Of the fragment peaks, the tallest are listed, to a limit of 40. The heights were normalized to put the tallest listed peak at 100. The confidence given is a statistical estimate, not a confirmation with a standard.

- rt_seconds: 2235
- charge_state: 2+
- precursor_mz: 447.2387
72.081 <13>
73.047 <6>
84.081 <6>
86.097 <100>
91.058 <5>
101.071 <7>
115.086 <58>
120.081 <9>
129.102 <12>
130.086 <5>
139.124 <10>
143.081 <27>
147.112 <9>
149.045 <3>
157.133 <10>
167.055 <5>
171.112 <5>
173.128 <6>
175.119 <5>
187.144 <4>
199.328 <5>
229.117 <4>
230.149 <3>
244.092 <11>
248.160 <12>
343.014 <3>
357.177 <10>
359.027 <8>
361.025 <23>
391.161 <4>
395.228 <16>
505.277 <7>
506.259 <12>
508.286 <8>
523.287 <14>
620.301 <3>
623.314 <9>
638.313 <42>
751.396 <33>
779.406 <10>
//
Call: AALDQFTK 99%
Modifications: none; Explained intensity: 74%; Backbone bonds with an ion: 6 of 7; From protein: Putative tropinone reductase (G4VFX0); Protein's organism: Schistosoma mansoni; Observed mass: 892.463 Da; Order not shown by the fragments: none
Peak identities:
Imm-K-NH3 84.08
Imm-L/I 86.10
Imm-Q 101.07
a2 115.09
Imm-F 120.08
y1-H2O 129.10
y1-NH3 130.09
b2 143.08
y1 147.11
internal LD 229.12
y2-H2O 230.15
internal DQ 244.09
y2 248.16
internal LDQ 357.18
internal DQF 391.16
y3 395.23
y4-H2O 505.28
y4-NH3 506.26
y4 523.29
y5-H2O 620.30
y5 638.31
y6 751.40

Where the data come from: The sample is from Schistosoma mansoni. The sample: material: esophageal fragment of adult worm; time: adult, 45 days after mouse infection. The protease used was trypsin. Instrument for these spectra: Q Exactive HF.